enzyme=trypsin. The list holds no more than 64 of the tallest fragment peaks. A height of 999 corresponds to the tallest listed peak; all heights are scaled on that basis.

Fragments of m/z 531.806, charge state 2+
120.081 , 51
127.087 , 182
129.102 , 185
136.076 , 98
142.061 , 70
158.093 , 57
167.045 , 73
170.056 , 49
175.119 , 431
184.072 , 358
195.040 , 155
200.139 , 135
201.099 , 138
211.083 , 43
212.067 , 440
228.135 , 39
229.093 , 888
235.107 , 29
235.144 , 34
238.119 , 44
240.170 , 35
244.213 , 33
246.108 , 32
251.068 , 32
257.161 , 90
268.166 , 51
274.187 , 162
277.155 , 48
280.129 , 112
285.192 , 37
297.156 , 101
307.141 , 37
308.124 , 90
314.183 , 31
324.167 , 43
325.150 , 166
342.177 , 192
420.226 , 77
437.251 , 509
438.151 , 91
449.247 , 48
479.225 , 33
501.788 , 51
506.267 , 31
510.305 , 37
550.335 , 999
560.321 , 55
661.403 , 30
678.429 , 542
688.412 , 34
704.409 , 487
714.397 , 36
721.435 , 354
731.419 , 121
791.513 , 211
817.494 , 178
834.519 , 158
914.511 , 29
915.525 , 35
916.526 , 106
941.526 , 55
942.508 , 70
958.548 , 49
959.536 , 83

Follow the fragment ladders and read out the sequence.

A precursor at m/z 531.806 with charge 2+ means a neutral mass of 1061.597 Da.

y series, reading in from the C-terminus, initial value water plus a proton (19.018):
y1 175.119: +156.101 = R
y2 274.187: +99.068 = V
y3 437.251: +163.064 = Y
y4 550.335: +113.084 = L/I
y5 721.435: +171.100 = K(+43.01)
y6 834.519: +113.084 = L/I
End of the y ladder to MH+: 228.09 = a gap consistent with M + P, or N + N

The b series goes from the N-terminus, and its starting value is a proton (1.007):
b2 229.093: +228.086 = a gap consistent with M + P, or N + N
b3 342.177: +113.084 = L/I

What the steps support is [228.086 Da]LK[+43.0058]LYVR; they leave the rest open. Read L as L or I.

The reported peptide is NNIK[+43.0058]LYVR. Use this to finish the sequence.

The gap of 228.086 is NN, calculated 228.086.
Total: 1061.598 Da calculated, 1061.597 Da from the precursor.

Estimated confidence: 0.90
Interpreted peaks:
imm Y	136.08
y1-17	158.09
y1	175.12
int. NI-28	200.14
a2	201.10
b2-18	211.08
b2-17	212.07
int. NI	228.14
b2	229.09
y2-17	257.16
y2	274.19
int. LY	277.16
int. IK[+43.0058]	285.19
a3	314.18
b3-18	324.17
b3-17	325.15
b3	342.18
y3-17	420.23
y3	437.25
y4	550.34
y5-17	704.41
y5	721.44
y6-17	817.49
y6	834.52